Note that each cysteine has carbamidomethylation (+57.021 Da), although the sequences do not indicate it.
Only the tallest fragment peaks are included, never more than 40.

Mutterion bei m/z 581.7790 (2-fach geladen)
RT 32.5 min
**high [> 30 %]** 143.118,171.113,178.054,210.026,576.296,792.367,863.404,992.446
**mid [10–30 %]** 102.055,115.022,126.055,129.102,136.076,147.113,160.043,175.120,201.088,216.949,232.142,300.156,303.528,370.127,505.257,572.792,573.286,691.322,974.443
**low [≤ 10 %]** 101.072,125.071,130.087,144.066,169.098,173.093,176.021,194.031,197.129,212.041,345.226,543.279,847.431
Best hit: AVEATDACLGR
Estimated confidence: 0.99
Mods: only the fixed ones
Chemical formula: C46H79N15O18S
Calculated mass: 1161.5448 Da
Precursor mass error: -1.2 ppm
Intensity explained: 58%
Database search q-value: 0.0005
Residues whose order the peaks leave open: A1-V2
Annotated peaks:
143.118  a2
171.113  b2
992.446  y9
863.404  y8
792.367  y7
576.296  y5
691.322  y6
175.120  y1
102.055  immonium E
300.156  b3
505.257  y4
232.142  y2
974.443  y9-H2O
201.088  internal-EA
345.226  y3
173.093  internal-AT

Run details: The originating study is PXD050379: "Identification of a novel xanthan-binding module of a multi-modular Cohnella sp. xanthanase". Sample source (organism): Cohnella sp. Experimental condition: strain: 56 VKM B-36720; genome: JAZDQE000000000; material: culture supernatant (secretome); extract: in-gel tryptic digest. enzyme=trypsin. Mass spectrometer Q Exactive HF, fragmentation HCD.